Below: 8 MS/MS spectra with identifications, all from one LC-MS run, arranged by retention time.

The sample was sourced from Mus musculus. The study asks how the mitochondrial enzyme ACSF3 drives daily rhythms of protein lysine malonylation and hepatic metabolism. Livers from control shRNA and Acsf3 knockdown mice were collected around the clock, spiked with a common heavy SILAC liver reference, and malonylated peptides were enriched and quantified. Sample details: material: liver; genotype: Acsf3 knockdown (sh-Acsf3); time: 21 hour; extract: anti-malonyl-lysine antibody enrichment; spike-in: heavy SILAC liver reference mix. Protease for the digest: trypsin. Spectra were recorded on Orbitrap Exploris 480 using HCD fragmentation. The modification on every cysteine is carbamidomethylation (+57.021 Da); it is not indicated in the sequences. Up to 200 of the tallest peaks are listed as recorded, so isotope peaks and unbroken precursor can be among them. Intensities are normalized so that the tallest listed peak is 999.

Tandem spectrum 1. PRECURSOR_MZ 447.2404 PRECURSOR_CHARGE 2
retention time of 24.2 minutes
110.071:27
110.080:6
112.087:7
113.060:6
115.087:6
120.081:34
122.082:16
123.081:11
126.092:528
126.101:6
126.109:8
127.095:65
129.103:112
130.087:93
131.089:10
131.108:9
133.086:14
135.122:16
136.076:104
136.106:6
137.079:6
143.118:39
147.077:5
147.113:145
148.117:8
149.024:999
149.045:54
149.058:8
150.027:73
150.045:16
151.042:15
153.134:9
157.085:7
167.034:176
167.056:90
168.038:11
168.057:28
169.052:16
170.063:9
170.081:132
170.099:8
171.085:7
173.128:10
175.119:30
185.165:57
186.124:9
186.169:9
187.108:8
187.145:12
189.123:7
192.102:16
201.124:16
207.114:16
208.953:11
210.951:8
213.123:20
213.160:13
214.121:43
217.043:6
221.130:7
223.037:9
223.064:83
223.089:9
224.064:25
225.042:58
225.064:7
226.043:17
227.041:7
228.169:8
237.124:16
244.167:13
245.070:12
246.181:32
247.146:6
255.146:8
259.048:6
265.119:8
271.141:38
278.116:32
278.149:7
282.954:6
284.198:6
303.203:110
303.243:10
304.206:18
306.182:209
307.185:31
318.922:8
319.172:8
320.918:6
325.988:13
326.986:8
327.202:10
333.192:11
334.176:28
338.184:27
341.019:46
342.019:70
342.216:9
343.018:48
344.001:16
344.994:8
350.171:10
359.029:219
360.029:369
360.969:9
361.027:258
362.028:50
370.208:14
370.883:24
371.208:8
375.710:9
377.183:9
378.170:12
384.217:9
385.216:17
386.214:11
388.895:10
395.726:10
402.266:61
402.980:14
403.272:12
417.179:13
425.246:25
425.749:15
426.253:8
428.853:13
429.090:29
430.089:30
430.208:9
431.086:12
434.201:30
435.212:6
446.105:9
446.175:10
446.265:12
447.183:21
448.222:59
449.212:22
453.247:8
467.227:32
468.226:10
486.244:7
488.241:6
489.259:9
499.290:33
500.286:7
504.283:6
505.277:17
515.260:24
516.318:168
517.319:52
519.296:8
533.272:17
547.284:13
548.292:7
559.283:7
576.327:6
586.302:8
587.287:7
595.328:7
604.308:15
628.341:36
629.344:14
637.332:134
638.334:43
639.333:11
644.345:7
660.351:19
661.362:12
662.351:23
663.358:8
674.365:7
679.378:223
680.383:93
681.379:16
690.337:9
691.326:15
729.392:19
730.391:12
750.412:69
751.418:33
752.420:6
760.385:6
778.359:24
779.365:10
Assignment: K[Malonyl]YNVGVK, probability 99%
Matched intensity: 18% | Bonds covered: 5 of 6 | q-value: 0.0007
Peaks accounted for:
- y_1-H2O, 129.103
- y_1-NH3, 130.087
- y_1-NH3 isotope, 131.089
- immonium Y, 136.076
- immonium Y isotope, 137.079
- y_1, 147.113
- y_1 isotope, 148.117
- a_1, 187.108
- y_2-H2O, 228.169
- y_2, 246.181
- y_3, 303.203
- y_3 isotope, 304.206
- a_2, 350.171
- b_2, 378.170
- y_5-NH3, 499.290
- y_5, 516.318
- y_5 isotope, 517.319
- y_6-NH3, 662.351
- y_6-NH3 isotope, 663.358
- y_6, 679.378
- y_6 isotope, 680.383

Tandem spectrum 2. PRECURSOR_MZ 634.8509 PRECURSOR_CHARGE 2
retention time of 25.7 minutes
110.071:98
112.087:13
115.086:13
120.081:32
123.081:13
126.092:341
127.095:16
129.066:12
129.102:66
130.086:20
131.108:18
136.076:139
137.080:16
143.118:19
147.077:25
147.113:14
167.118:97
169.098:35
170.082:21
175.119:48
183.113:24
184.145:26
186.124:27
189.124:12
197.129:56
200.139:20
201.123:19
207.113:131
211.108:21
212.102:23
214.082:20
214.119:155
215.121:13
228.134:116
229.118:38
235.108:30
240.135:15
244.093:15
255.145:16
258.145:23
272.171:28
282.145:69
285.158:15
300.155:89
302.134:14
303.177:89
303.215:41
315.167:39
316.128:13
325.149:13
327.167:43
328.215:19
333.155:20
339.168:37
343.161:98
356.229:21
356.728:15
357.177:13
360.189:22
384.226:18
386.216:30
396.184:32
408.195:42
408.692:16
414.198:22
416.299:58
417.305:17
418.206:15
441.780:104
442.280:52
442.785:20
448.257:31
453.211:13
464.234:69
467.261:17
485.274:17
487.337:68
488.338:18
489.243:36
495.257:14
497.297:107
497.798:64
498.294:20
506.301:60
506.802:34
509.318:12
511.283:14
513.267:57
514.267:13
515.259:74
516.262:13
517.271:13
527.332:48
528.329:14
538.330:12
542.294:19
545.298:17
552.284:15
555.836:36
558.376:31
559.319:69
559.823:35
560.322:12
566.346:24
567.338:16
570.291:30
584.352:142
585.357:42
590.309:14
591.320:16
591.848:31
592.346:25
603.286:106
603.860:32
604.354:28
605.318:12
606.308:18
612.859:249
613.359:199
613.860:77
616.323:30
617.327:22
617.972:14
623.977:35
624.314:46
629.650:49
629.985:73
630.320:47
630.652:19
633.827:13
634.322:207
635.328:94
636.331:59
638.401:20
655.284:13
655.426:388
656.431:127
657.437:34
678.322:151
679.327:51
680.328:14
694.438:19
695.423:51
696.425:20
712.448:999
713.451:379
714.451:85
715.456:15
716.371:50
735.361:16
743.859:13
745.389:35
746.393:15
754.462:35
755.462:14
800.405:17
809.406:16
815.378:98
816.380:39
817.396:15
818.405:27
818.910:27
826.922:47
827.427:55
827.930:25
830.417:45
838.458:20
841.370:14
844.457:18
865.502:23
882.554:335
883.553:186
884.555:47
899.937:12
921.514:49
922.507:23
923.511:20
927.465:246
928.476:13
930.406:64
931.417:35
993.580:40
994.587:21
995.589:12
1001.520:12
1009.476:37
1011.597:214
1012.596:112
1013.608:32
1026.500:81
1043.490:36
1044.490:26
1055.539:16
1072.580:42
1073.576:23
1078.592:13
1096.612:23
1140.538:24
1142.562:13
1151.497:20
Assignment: GGVEK[Malonyl]GPAALRK, probability 99%
Matched intensity: 27% | Bonds covered: 9 of 11 | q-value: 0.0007
Peaks accounted for:
- immonium R-NH3, 112.087
- y_1-H2O, 129.102
- y_1-NH3, 130.086
- y_1, 147.113
- a_3, 186.124
- b_3, 214.119
- b_3 isotope, 215.121
- internal-PAA, 240.135
- y_2, 303.215
- a_4, 315.167
- b_4-H2O, 325.149
- y_6++, 328.215
- b_4, 343.161
- y_3, 416.299
- y_3 isotope, 417.305
- b_9-H2O++, 418.206
- y_4, 487.337
- y_4 isotope, 488.338
- internal-PAALR, 509.318
- y_5, 558.376
- y_6-NH3, 638.401
- y_6, 655.426
- y_6 isotope, 656.431
- y_6 2nd isotope, 657.437
- y_7-NH3, 695.423
- y_7-NH3 isotope, 696.425
- y_7, 712.448
- y_7 isotope, 713.451
- y_7 2nd isotope, 714.451
- y_7 3rd isotope, 715.456

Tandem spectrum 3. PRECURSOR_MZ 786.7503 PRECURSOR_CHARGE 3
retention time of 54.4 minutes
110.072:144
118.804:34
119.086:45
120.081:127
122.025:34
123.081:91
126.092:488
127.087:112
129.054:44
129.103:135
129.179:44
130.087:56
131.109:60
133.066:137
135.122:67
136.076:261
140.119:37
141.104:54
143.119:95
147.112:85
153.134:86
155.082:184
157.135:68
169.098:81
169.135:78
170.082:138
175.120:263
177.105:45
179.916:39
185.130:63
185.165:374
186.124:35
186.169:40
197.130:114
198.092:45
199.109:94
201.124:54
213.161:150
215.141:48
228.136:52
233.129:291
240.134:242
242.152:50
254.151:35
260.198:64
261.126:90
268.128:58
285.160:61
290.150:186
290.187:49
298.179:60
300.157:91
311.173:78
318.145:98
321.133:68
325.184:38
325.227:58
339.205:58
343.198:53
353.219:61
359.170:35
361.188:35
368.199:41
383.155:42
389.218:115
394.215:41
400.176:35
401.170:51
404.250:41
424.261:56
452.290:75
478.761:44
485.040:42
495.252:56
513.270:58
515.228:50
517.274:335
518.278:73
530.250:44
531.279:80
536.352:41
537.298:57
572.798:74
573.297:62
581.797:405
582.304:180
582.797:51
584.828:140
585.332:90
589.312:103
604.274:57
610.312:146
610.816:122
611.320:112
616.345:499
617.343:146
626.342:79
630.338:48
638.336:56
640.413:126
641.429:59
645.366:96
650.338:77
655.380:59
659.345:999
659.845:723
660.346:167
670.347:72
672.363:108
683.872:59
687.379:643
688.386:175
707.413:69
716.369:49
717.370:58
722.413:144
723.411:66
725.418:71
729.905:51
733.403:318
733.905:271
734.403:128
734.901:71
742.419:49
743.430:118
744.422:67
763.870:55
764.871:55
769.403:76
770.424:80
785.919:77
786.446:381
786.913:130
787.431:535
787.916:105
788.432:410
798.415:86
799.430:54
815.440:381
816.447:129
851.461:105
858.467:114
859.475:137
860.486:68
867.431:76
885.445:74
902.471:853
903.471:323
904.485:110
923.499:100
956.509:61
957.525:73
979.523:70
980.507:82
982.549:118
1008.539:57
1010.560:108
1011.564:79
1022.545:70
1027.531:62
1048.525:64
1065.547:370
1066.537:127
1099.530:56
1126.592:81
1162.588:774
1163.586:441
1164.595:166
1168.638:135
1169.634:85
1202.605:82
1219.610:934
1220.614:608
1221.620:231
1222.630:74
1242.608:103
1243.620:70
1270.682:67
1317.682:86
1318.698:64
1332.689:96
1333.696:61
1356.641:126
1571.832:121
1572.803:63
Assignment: VISTTK[Malonyl]APAAIGPYSQAVQVDR, probability 99%
Matched intensity: 48% | Bonds covered: 14 of 21 | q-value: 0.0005
Peaks accounted for:
- internal-GP-CO, 127.087
- immonium Y, 136.076
- internal-AP-CO, 141.104
- internal-GP, 155.082
- internal-AI-CO, 157.135
- internal-AP, 169.098
- y_1, 175.120
- internal-AI, 185.130
- a_2, 185.165
- a_2 isotope, 186.169
- internal-IS, 201.124
- b_2, 213.161
- internal-VQ, 228.136
- internal-PY-CO, 233.129
- internal-APA, 240.134
- internal-AIG, 242.152
- internal-PY, 261.126
- y_2, 290.150
- y_5-NH3++, 300.157
- internal-APAA, 311.173
- internal-GPY, 318.145
- internal-AIGP, 339.205
- internal-PAAI, 353.219
- y_3, 389.218
- b_7++, 394.215
- y_4, 517.274
- y_4 isotope, 518.278
- y_10-H2O++, 572.798
- y_10-H2O++ isotope, 573.297
- y_10++, 581.797
- y_10++ isotope, 582.304
- y_11++, 610.312
- y_11++ isotope, 610.816
- y_11++ 2nd isotope, 611.320
- y_5, 616.345
- y_5 isotope, 617.343
- y_6-NH3, 670.347
- y_6, 687.379
- y_6 isotope, 688.386
- b_7-H2O, 769.403
- y_7-NH3, 798.415
- y_7, 815.440
- y_7 isotope, 816.447
- y_8-NH3, 885.445
- y_8, 902.471
- y_8 isotope, 903.471
- b_10-H2O, 1008.539
- y_9-NH3, 1048.525
- y_9, 1065.547
- y_10, 1162.588
- y_10 isotope, 1163.586
- y_10 2nd isotope, 1164.595
- y_11, 1219.610
- y_11 isotope, 1220.614
- y_11 2nd isotope, 1221.620
- y_11 3rd isotope, 1222.630
- y_12, 1332.689
- y_12 isotope, 1333.696
- y_15, 1571.832

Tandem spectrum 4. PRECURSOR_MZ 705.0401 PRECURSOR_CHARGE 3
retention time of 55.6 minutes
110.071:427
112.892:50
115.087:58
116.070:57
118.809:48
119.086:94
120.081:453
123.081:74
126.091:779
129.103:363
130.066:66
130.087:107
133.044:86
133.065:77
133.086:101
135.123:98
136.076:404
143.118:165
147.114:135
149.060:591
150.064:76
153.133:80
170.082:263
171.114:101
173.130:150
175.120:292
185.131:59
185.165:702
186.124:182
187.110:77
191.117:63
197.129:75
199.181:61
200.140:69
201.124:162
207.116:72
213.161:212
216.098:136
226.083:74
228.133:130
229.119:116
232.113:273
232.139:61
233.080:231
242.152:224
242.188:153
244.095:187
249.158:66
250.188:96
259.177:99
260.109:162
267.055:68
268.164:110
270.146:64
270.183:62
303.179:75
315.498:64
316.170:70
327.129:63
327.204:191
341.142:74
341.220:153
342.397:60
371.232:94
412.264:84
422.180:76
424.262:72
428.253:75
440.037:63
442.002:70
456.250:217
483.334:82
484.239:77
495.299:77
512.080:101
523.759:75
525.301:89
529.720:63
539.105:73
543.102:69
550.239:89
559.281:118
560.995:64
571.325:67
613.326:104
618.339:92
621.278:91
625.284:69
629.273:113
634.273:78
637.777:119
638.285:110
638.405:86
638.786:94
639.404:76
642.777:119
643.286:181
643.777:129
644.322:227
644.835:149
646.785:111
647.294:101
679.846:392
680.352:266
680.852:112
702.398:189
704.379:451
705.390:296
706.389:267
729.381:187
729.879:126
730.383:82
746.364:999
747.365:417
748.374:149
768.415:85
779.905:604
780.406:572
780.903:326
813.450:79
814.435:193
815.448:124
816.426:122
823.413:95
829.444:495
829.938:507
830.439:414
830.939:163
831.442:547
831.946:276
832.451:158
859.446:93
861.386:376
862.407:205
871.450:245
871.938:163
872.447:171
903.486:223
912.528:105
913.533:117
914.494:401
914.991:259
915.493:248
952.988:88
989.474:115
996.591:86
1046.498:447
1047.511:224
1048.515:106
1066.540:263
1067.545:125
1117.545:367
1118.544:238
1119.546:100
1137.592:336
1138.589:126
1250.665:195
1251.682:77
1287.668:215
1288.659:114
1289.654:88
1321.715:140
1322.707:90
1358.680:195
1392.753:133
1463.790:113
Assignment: AGIK[Malonyl]VTVAGLAGKDPVQCSR, probability 99%
Matched intensity: 30% | Bonds covered: 14 of 19 | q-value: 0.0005
Peaks accounted for:
- immonium C(cam), 133.044
- y_1, 175.120
- internal-VAG, 228.133
- b_3, 242.152
- internal-VAGL, 341.220
- internal-VTVA, 371.232
- y_3, 422.180
- a_4, 428.253
- b_4, 456.250
- y_9++, 523.759
- b_11-H2O++, 525.301
- y_4, 550.239
- y_10++, 559.281
- y_12++, 644.322
- y_13++, 679.846
- y_13++ isotope, 680.352
- y_13++ 2nd isotope, 680.852
- y_14++, 729.381
- y_14++ isotope, 729.879
- y_14++ 2nd isotope, 730.383
- y_6, 746.364
- y_6 isotope, 747.365
- y_6 2nd isotope, 748.374
- y_15++, 779.905
- y_15++ isotope, 780.406
- y_15++ 2nd isotope, 780.903
- y_16++, 829.444
- y_7, 861.386
- y_8, 989.474
- b_10, 996.591
- y_9, 1046.498
- y_10, 1117.545
- y_10 isotope, 1118.544
- y_10 2nd isotope, 1119.546
- y_12, 1287.668
- y_13, 1358.680

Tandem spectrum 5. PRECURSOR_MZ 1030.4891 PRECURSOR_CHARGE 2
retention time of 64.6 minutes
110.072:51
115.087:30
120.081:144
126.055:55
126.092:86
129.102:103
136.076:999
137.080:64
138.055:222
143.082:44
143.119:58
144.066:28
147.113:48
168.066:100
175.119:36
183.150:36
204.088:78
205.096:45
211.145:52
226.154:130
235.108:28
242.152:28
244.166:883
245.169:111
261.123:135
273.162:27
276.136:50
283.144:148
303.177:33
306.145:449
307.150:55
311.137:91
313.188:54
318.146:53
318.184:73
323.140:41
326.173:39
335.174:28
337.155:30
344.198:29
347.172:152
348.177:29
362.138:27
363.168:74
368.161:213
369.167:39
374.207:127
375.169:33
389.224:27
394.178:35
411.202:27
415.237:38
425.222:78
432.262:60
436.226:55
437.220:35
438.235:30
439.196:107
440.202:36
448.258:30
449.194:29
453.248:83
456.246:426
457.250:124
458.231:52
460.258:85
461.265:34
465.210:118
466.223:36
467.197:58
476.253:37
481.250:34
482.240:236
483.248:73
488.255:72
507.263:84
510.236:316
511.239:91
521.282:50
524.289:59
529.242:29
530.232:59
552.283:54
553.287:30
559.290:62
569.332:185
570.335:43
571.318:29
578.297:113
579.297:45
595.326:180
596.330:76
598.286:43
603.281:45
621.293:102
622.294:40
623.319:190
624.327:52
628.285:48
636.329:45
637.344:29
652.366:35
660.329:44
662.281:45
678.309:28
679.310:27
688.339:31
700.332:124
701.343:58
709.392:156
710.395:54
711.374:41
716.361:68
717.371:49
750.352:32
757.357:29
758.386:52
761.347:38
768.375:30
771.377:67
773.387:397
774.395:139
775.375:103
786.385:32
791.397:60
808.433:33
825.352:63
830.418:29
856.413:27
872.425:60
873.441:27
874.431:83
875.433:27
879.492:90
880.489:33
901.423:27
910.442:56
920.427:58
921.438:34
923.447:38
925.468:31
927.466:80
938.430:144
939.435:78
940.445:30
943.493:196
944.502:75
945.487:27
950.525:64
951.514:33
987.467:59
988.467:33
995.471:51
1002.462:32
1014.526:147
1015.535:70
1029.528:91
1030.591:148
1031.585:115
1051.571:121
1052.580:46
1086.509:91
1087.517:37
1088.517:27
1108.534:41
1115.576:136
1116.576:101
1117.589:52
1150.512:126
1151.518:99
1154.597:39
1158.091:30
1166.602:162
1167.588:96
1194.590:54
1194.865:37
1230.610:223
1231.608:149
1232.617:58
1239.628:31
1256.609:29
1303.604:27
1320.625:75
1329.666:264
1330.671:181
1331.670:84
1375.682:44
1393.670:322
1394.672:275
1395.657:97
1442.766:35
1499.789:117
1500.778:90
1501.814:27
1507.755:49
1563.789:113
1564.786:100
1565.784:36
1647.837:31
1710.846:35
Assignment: AAYFGIYDTAK[Malonyl]GM[Oxidation]LPDPK, probability 99%
Matched intensity: 38% | Bonds covered: 12 of 17 | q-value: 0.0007
Peaks accounted for:
- a_2, 115.087
- immonium F, 120.081
- y_1-H2O, 129.102
- immonium Y, 136.076
- immonium Y isotope, 137.080
- b_2, 143.082
- y_1, 147.113
- y_2-H2O, 226.154
- y_2, 244.166
- y_2 isotope, 245.169
- b_3, 306.145
- b_3 isotope, 307.150
- internal-GM[Oxidation]L, 318.146
- internal-FGI, 318.184
- internal-LPD, 326.173
- internal-YFG, 368.161
- internal-YFG isotope, 369.167
- y_4-H2O, 438.235
- internal-AYFG, 439.196
- internal-AYFG isotope, 440.202
- y_4, 456.246
- y_4 isotope, 457.250
- a_5, 482.240
- a_5 isotope, 483.248
- b_5, 510.236
- b_5 isotope, 511.239
- y_5, 569.332
- y_5 isotope, 570.335
- a_6, 595.326
- a_6 isotope, 596.330
- b_6, 623.319
- b_6 isotope, 624.327
- y_6-CH4SO, 652.366
- y_7-CH4SO, 709.392
- y_7-CH4SO isotope, 710.395
- y_6, 716.361
- a_7, 758.386
- b_7-H2O, 768.375
- y_7, 773.387
- y_7 isotope, 774.395
- b_7, 786.385
- b_9, 1002.462

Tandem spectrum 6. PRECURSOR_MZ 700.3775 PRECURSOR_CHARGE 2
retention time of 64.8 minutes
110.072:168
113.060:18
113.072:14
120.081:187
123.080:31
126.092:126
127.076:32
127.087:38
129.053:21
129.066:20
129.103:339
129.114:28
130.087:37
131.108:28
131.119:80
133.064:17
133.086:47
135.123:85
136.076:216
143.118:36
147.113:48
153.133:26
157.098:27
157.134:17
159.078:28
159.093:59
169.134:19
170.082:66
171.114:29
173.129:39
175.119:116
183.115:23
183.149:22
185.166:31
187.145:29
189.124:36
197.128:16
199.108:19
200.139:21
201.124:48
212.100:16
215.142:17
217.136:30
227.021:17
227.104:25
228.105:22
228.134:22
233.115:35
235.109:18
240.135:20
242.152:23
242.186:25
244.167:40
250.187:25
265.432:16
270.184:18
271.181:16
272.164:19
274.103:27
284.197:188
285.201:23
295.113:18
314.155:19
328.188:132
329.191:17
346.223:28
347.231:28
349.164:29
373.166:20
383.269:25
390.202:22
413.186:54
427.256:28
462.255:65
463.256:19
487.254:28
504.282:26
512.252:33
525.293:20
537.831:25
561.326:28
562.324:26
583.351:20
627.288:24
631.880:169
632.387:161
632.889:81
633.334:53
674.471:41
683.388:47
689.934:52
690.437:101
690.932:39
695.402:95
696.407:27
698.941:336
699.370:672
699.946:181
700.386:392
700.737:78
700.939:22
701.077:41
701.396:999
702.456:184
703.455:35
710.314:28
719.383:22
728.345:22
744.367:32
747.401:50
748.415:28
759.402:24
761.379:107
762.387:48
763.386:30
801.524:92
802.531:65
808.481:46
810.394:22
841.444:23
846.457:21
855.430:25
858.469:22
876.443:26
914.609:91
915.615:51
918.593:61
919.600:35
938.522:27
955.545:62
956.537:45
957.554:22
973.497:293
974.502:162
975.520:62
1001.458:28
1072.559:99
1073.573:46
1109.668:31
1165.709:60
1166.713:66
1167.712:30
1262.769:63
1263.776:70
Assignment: LK[Malonyl]VPEWVDTVK, probability 99%
Matched intensity: 15% | Bonds covered: 8 of 10 | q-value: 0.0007
Peaks accounted for:
- y_1-H2O, 129.103
- y_1-NH3, 130.087
- y_1, 147.113
- immonium W, 159.093
- y_5-H2O++, 272.164
- b_2, 328.188
- b_2 isotope, 329.191
- y_3, 347.231
- b_3, 427.256
- y_4, 462.255
- y_4 isotope, 463.256
- y_8++, 487.254
- y_5, 561.326
- y_6, 747.401
- y_7, 876.443
- y_8, 973.497
- y_8 isotope, 974.502
- y_9, 1072.559

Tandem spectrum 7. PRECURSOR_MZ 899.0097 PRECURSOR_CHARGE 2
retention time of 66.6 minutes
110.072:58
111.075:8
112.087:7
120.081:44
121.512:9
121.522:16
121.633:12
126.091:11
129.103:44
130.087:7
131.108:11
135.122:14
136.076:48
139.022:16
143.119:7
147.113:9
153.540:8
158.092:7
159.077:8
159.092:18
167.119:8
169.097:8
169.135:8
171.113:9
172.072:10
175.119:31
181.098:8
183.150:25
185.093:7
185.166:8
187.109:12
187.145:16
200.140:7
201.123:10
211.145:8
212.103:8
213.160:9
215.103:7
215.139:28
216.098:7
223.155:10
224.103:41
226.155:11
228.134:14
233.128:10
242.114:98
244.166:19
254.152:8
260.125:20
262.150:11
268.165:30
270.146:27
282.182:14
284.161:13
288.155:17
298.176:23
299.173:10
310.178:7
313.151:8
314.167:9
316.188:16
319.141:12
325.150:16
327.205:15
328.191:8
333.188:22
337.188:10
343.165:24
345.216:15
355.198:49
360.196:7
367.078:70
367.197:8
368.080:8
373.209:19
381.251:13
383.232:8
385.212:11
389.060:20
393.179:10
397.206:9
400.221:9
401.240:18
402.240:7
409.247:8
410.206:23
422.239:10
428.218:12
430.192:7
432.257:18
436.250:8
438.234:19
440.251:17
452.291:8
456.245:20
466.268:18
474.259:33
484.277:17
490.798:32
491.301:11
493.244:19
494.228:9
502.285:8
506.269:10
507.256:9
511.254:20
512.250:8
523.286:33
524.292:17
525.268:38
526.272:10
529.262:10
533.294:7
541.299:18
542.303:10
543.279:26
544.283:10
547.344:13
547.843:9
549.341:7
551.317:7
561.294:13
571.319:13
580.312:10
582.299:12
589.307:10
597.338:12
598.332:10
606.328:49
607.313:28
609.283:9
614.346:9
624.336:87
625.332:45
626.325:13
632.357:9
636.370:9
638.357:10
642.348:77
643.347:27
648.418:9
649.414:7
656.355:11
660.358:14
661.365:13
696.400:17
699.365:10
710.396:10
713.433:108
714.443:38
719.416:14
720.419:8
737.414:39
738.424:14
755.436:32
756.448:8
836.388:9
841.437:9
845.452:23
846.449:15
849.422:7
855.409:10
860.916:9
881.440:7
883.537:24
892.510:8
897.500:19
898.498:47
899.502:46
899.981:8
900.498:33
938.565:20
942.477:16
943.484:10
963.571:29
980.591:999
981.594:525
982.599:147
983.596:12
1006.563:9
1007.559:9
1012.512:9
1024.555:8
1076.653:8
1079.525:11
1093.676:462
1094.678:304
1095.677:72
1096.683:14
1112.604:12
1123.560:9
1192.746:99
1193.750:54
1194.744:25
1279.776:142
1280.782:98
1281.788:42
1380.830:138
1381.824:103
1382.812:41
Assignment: GTTITSVLPK[Malonyl]PALVASR, probability 99%
Matched intensity: 12% | Bonds covered: 11 of 16 | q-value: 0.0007
Peaks accounted for:
- immonium R-NH3, 112.087
- y_1-NH3, 158.092
- b_2, 159.077
- y_1, 175.119
- b_3-H2O, 242.114
- b_3, 260.125
- y_2, 262.150
- y_3, 333.188
- a_4, 345.216
- b_4-H2O, 355.198
- b_4, 373.209
- y_4, 432.257
- b_5-H2O, 456.245
- b_5, 474.259
- a_6, 533.294
- b_6-H2O, 543.279
- b_6-H2O isotope, 544.283
- b_6, 561.294
- b_7-H2O, 642.348
- b_7-H2O isotope, 643.347
- b_7, 660.358
- y_7-NH3, 696.400
- y_7, 713.433
- y_7 isotope, 714.443
- b_8-H2O, 755.436
- y_9-H2O, 1006.563
- y_9-H2O isotope, 1007.559

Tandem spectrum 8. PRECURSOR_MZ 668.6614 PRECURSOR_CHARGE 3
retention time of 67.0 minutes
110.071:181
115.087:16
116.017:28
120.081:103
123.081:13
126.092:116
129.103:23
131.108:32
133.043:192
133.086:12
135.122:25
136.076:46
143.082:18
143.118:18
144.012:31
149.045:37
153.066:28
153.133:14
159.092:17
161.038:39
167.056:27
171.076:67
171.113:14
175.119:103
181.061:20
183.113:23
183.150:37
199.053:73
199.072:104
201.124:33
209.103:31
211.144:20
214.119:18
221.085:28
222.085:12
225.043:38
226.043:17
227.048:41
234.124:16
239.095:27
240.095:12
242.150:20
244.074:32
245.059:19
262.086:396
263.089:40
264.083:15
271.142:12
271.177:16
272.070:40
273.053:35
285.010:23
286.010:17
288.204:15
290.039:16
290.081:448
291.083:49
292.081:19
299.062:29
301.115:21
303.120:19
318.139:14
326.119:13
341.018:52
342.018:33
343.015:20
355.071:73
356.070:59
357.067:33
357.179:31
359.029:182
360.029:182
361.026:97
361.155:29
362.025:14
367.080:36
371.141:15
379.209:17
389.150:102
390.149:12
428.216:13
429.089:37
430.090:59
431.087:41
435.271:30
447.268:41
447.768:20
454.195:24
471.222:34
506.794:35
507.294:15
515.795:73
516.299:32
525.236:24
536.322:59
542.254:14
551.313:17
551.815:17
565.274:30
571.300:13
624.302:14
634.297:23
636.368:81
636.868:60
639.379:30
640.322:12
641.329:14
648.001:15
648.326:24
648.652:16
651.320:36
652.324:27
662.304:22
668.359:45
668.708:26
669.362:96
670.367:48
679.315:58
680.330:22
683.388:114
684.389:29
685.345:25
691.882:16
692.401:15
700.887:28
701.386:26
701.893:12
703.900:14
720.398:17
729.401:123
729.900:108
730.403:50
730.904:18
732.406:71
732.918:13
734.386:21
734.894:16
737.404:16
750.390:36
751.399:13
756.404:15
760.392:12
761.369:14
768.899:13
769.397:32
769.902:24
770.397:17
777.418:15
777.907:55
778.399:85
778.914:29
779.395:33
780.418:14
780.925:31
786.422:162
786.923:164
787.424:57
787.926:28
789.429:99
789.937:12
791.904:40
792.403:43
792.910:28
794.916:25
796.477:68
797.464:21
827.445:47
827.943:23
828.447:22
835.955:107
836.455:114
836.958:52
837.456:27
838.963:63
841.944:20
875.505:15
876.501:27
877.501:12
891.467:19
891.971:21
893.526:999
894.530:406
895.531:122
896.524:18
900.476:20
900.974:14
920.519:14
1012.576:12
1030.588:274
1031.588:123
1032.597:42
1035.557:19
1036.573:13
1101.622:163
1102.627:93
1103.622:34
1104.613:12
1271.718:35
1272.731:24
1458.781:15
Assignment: CEVNGEK[Malonyl]AHPLFTFLR, probability 99%
Matched intensity: 46% | Bonds covered: 11 of 15 | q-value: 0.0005
Peaks accounted for:
- immonium H, 110.071
- immonium F, 120.081
- a_1, 133.043
- y_1, 175.119
- internal-PL-CO, 183.150
- internal-AH, 209.103
- internal-PL, 211.144
- internal-VN, 214.119
- a_2, 262.086
- a_2 isotope, 263.089
- internal-VNG, 271.142
- y_2-NH3, 271.177
- b_2-H2O, 272.070
- y_2, 288.204
- b_2, 290.081
- b_2 isotope, 291.083
- internal-NGE, 301.115
- a_3, 361.155
- b_3-H2O, 371.141
- b_3, 389.150
- b_3 isotope, 390.149
- y_3, 435.271
- y_7++, 447.268
- y_7++ isotope, 447.768
- y_8-H2O++, 506.794
- y_8-H2O++ isotope, 507.294
- y_8++, 515.795
- y_8++ isotope, 516.299
- y_4, 536.322
- y_9++, 551.313
- y_9++ isotope, 551.815
- y_5, 683.388
- y_5 isotope, 684.389
- y_6, 796.477
- y_7-NH3, 876.501
- y_7-NH3 isotope, 877.501
- y_7, 893.526
- y_7 isotope, 894.530
- y_7 2nd isotope, 895.531
- y_8-H2O, 1012.576
- y_8, 1030.588
- y_8 isotope, 1031.588
- y_8 2nd isotope, 1032.597
- y_9, 1101.622
- y_9 isotope, 1102.627
- y_9 2nd isotope, 1103.622